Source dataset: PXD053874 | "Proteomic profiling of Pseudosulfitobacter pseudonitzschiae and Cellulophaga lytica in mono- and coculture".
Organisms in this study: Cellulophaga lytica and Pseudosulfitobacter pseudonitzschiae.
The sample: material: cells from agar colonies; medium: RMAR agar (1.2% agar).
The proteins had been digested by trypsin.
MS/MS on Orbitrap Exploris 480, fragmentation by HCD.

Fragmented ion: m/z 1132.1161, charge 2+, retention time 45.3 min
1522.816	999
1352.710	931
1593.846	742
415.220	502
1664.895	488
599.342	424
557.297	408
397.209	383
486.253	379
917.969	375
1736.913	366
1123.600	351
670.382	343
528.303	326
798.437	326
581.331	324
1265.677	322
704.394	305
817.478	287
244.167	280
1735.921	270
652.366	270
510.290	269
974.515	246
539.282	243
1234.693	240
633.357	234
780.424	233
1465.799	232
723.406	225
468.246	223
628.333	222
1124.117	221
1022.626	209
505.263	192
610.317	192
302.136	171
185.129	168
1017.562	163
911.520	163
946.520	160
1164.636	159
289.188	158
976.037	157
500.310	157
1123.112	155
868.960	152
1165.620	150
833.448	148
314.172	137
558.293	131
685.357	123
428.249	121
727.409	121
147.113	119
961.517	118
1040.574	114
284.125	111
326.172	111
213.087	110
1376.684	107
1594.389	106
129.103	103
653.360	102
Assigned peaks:
| m/z | ion |
|---|---|
| 147.113 | y1+ +K |
| 289.188 | y3+ +AA |
| 505.263 | y5+ +TD |
| 633.357 | y6+ +K |
| 704.394 | y7+ +A |
| 817.478 | y8+ +L |
| 946.520 | y9+ +E |
| 1017.562 | y10+ +A |
| 1164.636 | y11+ +F |
| 1265.677 | y12+ +T |
| 1352.710 | y13+ +S |
| 1465.799 | y14+ +I |
| 1522.816 | y15+ +G |
| 1593.846 | y16+ +A |
| 1664.895 | y17+ +A |
| 1735.921 | y18+ +A |
| 185.129 | b2+ +IA |
| 314.172 | b3+ +E |
| 415.220 | b4+ +T |
| 528.303 | b5+ +L |
| 599.342 | b6+ +A |
| 670.382 | b7+ +A |
| 798.437 | b9+ +AG |
| 911.520 | b10+ +I |
| 129.103 | y1-H2O+ |
| 397.209 | b4-H2O+ |
| 510.290 | b5-H2O+ |
| 581.331 | b6-H2O+ |
| 652.366 | b7-H2O+ |
| 723.406 | b8-H2O+ |
| 780.424 | b9-H2O+ |
| 500.310 | a5+ |
| 1123.112 | precursor-H2O++ |
| 1123.600 | precursor-NH3++ |
| 284.125 | int(AET-H2O) |
| 302.136 | int(AET) |
| 1736.913 | y18+ 13C |
Sequence: IAETLAAAGISTFAELAKTDAAK
ID confidence: 99%
Modified residues: none; Precursor error: +3.1 ppm; Bond coverage: 19 of 22; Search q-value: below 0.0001; Species: Cellulophaga lytica; Order not fixed by the main ion series: I1-A2, T19-D20